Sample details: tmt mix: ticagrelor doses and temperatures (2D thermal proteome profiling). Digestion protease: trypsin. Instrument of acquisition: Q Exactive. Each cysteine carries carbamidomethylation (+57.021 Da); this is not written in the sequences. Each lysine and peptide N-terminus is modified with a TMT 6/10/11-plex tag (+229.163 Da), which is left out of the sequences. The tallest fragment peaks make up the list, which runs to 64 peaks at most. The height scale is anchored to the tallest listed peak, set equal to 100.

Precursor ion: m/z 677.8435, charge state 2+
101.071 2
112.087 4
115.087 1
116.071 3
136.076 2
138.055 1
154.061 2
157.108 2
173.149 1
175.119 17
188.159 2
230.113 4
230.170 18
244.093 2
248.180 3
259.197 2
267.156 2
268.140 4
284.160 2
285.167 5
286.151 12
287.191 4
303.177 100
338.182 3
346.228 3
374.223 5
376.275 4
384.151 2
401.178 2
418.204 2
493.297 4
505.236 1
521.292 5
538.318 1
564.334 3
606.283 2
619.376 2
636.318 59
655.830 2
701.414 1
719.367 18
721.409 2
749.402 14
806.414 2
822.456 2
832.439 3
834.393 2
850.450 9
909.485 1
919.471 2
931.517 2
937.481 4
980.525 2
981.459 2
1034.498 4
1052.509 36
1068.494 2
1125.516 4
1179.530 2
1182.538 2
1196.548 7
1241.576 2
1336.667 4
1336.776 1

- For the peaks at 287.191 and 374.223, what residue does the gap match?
  The distance between the peaks is 87.032, which fits the residue mass of serine (S), 87.032.

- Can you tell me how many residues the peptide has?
  It has 10 residues.

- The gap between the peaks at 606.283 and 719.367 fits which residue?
  They sit 113.084 apart, and that matches leucine or isoleucine (L/I) (residue mass 113.084).

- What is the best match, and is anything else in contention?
  1. GSFDITSDQR - very strong, 99%

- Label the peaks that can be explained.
  y1	175.119
y2	303.177
y3	418.204
y4	505.236
y5	606.283
y6	719.367
y7	834.393
y8	981.459
y9	1068.494
b1	287.191
b2	374.223
b3	521.292
b4	636.318
b5	749.402
b6	850.450
b7	937.481
b8	1052.509
y1-18	157.108
y2-18	285.167
y2-17	286.151
y3-17	401.178
b6-18	832.439
b7-18	919.471
b8-18	1034.498
a1	259.197
a2	346.228
a3	493.297
a5	721.409
a6	822.456
a7	909.485
int. DQ	244.093
immonium Q	101.071
immonium R-17	112.087
intact tag	230.170

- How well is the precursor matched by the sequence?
  Referenced to the computed m/z of 677.8437, the error is -0.2 ppm.

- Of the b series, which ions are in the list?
  b1, b2, b3, b4, b5, b6, b7 and b8.